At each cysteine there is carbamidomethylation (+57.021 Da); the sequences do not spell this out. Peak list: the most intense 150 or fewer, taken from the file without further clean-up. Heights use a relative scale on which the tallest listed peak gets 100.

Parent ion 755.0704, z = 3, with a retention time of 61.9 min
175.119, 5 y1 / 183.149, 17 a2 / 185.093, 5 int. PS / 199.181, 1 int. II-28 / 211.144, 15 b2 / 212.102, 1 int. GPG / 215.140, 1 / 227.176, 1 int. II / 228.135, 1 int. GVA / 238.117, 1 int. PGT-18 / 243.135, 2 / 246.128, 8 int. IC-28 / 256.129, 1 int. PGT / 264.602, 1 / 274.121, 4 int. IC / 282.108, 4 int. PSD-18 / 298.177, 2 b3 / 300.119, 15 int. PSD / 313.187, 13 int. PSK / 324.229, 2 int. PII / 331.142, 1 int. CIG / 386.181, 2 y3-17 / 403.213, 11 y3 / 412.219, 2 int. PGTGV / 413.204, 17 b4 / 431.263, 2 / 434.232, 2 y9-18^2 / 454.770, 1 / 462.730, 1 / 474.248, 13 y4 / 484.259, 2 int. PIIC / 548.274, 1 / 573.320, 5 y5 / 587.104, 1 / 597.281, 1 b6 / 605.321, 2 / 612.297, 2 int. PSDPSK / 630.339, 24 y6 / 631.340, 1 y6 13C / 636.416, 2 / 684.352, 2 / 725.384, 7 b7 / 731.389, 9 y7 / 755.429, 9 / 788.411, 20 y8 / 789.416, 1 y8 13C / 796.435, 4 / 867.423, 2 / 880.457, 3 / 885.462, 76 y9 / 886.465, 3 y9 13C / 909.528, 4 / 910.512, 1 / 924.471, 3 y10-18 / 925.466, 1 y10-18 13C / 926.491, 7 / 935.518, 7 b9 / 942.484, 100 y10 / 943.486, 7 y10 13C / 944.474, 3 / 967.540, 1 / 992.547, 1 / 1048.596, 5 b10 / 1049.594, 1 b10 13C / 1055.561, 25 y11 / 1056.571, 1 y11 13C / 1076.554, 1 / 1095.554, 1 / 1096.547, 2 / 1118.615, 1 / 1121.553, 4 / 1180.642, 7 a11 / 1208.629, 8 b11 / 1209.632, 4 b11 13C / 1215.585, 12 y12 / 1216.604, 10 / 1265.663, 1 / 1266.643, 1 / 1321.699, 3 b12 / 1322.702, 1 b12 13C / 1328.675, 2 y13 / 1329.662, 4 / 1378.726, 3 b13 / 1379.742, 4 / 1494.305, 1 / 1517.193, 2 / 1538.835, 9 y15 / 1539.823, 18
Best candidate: LPSDPSKPIICIGPGTGVAPMR - 99%
Formula: C99H167N27O29S2
Error: +1.3 ppm
Matched intensity: 83%
Cleavages seen: 17 of 21
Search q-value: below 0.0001
From protein: NADPH--cytochrome P450 reductase (cprA, A0A8S9A135)
Location: 534-555
Organism: Sordaria macrospora
Precursor neutral mass: 2262.189 Da
Order taken from the database: L1-P2, P5-S6, P8-I9, P20-M21

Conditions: Sample from Sordaria macrospora. Experimental condition: strain: R19027 (wild type); genotype: wild type; genome: PRJNA391581; material: mycelium; time: 7 days; medium: BMM liquid medium; method: trypsin digestion, pH 8. Peptides were produced with trypsin as the protease.